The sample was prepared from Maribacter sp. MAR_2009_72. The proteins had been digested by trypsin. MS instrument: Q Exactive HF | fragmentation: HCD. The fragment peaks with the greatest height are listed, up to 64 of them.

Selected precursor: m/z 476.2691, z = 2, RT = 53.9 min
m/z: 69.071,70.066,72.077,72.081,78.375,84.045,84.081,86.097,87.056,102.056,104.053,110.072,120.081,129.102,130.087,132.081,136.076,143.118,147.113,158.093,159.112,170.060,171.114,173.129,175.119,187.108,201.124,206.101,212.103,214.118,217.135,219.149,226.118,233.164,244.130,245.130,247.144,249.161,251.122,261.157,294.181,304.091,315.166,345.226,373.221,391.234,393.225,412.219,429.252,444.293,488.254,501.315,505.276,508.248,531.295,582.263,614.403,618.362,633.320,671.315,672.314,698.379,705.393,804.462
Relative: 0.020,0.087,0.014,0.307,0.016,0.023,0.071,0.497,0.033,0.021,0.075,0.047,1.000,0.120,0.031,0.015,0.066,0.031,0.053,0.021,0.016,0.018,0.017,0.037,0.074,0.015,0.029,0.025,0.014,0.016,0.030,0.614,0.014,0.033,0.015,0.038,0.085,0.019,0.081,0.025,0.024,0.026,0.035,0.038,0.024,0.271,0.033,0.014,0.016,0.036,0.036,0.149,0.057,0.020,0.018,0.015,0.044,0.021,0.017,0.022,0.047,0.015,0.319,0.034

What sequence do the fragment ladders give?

Precursor: m/z 476.2691; charge: 2+; neutral mass: 950.524 Da.

y series from the C-terminal end, starting value H2O + H+ (19.018):
y1 147.113: +128.095 = K
y2 294.181: +147.068 = F
y3 391.234: +97.053 = P
y4 505.276: +114.042 = N
y5 618.362: +113.086 = L/I
y6 705.393: +87.031 = S
y7 804.462: +99.069 = V
From: last y ion; to: whole peptide (MH+); difference: 147.07 = F

It matches FVSLNPFK, which is 950.523 Da by calculation. The mass differences alone cannot distinguish L from I.

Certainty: 0.99
Peak identities: 120.081 = imm(F); 219.149 = a2+; 86.097 = imm(L/I); 705.393 = y6+; 72.081 = imm(V); 391.234 = y3+; 129.102 = y1-H2O+; 70.066 = imm(P); 247.144 = b2+; 84.081 = imm(K-NH3); 505.276 = y4+; 147.113 = y1+; 245.130 = int. PF; 173.129 = int. SL-CO; 488.254 = y4-NH3+; 315.166 = int. SLN; 804.462 = y7+; 87.056 = imm(N); 130.087 = y1-NH3+; 217.135 = int. PF-CO; 201.124 = int. SL; 294.181 = y2+; 373.221 = y3-H2O+; 618.362 = y5+; 429.252 = b4-H2O+; 159.112 = int. VS-CO; 187.108 = int. VS; 212.103 = int. NP; 412.219 = int. SLNP